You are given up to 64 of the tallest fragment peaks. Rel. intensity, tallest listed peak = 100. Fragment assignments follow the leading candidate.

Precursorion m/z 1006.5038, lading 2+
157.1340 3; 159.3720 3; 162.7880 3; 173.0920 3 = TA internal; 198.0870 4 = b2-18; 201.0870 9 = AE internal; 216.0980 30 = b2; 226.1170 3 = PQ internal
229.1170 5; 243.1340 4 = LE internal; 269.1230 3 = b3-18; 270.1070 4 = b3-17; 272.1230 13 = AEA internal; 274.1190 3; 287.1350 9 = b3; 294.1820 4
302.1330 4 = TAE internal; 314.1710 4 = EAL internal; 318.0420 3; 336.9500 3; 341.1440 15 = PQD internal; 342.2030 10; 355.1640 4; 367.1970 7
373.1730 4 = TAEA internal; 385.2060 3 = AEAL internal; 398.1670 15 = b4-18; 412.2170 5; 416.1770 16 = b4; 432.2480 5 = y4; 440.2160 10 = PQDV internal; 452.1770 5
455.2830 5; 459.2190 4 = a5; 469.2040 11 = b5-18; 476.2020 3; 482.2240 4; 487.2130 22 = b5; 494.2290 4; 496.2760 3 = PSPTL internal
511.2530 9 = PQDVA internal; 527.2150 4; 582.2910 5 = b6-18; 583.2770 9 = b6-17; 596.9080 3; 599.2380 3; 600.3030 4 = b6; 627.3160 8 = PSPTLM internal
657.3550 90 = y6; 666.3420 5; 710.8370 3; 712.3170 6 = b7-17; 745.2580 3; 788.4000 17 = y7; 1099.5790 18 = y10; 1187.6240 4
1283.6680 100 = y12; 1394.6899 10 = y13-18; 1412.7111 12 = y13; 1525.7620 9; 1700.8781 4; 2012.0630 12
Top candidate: NTAEALEPSPTLMPQDVAK (prob. 99%)
Chemical formula: C86H142N22O31S
Calculated monoisotopic mass: 2010.9932 Da
Precursor mass error: -0.1 ppm
Intensity explained: 80%
Cleavages seen: 10 of 18
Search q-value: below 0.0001

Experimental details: The biological material was derived from Rattus norvegicus. The protease here was trypsin. Instrument = Q Exactive.